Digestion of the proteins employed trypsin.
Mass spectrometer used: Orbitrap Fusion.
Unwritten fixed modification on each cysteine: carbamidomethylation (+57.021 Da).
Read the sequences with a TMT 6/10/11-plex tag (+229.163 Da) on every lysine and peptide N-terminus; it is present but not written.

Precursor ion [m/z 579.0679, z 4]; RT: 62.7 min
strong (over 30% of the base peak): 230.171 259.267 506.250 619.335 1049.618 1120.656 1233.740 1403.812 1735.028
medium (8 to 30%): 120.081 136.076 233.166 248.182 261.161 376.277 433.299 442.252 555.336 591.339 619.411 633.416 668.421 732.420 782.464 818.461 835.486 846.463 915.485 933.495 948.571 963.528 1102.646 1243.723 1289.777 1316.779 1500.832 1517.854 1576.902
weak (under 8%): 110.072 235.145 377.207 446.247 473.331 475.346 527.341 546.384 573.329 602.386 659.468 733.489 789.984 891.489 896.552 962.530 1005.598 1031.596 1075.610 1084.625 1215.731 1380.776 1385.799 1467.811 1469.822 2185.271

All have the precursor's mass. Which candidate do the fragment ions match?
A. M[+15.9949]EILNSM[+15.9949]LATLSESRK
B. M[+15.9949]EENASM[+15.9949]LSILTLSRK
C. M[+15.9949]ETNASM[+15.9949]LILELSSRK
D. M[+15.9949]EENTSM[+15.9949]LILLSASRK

A fits best.

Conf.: 0.99
Annotation: intact tag (230.171), y1 (376.277), b1 (377.207), b2-CH4SO (442.252), b2 (506.250), b3-CH4SO (555.336), a3 (591.339), y3-NH3 (602.386), b3 (619.335), y3 (619.411), b4-CH4SO (668.421), b4 (732.420), b5-CH4SO (782.464), y5-NH3 (818.461), y5 (835.486), b5 (846.463), b6-H2O (915.485), b6 (933.495), y6 (948.571), y7 (1049.618), y8-H2O (1102.646), y8 (1120.656), y9-H2O (1215.731), y9 (1233.740), y10-CH4SO (1316.779), y10 (1380.776), y11-CH4SO (1403.812), y11 (1467.811), y12-CH4SO (1517.854)